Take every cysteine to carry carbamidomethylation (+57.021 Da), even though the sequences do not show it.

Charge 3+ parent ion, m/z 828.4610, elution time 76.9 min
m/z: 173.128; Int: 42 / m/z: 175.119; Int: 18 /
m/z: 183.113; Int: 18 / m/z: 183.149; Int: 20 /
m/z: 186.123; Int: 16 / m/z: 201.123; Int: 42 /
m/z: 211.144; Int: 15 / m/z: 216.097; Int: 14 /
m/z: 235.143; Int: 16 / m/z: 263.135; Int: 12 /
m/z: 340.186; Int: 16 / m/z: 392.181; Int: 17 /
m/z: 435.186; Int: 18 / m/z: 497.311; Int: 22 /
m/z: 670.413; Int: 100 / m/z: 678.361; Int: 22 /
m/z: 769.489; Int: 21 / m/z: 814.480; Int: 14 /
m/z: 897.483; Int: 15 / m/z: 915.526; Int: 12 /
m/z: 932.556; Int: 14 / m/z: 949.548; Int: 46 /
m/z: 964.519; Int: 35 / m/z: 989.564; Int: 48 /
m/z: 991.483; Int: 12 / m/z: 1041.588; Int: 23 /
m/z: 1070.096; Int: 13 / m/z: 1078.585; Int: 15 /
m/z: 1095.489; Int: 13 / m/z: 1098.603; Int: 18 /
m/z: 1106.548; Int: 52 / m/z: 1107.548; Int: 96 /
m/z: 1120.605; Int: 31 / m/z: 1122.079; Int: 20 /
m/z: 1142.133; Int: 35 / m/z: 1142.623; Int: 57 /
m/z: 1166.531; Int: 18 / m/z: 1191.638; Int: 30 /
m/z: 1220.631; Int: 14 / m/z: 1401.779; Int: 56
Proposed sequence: VTSGGPSPTLGKPIAMGYVPLELAK
Probability correct: 99%
PTMs: none | Molecular formula: C113H187N27O33S | Calculated monoisotopic mass: 2482.3505 Da | Share of listed intensity explained: 58% | Backbone bonds with an ion: 13 of 24 | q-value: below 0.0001 | From protein: Aminomethyltransferase (A0A7M7G630) | Location: 443-467 | Order not shown by the fragments: V1-T2, P6-S7, P8-L10, G11-K12, P13-I14, P20-K25
Peak assignments: a2 = 173.128; b2-H2O = 183.113; int. PI-CO = 183.149; int. GK = 186.123; b2 = 201.123; int. PI = 211.144; int. PLE = 340.186; int. PTLGK = 497.311; y6 = 670.413; y7 = 769.489; b10 = 897.483; y8-NH3 = 915.526; y8 = 932.556; y18++ = 949.548; y9 = 989.564; y20++ = 1041.588; y21++ = 1070.096; y22++ = 1098.603; y10 = 1120.605; y23++ = 1142.133; y11 = 1191.638; y13 = 1401.779

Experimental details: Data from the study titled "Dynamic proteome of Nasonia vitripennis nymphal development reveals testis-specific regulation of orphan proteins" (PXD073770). The analysed material came from Nasonia vitripennis. Digestion of the proteins employed trypsin. Recorded on Q Exactive HF.